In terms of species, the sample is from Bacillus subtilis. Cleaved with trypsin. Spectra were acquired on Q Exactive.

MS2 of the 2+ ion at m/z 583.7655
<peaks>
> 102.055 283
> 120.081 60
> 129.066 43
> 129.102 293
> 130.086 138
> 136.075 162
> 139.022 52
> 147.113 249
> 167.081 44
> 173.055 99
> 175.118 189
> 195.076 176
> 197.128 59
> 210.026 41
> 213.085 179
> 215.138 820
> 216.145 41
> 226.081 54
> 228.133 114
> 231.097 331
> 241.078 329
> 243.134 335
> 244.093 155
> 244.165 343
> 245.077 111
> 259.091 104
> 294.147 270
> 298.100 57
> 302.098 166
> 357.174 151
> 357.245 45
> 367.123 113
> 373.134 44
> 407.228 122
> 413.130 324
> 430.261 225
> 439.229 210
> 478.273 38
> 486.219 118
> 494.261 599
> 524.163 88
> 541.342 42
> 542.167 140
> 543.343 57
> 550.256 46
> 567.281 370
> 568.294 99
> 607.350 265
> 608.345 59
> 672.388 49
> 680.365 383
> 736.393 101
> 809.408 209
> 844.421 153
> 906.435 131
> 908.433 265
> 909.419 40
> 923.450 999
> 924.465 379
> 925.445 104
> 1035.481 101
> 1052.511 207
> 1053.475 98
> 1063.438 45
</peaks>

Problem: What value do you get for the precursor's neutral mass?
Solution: 1165.516 Da = 2 × (m/z − 1.00728).

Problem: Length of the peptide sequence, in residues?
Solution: Length: 10 residues.

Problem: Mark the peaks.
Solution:
147.11  y1
294.15  y2
407.23  y3
494.26  y4
607.35  y5
736.39  y6
908.43  y8
259.09  b2
129.10  y1-H2O
130.09  y1-NH3
430.26  y4-CH4SO
672.39  y6-CH4SO
241.08  b2-H2O
298.10  b3-H2O
413.13  b4-H2O
542.17  b5-H2O
102.06  a1
231.10  a2
302.10  int(EGD)

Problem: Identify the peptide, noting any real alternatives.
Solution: EEGDEISLM(ox)K 0.99

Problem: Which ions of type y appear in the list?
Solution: y1, y2, y3, y4, y5, y6 and y8.

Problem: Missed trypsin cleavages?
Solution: Missed cleavages: none.

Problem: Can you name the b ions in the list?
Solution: b2.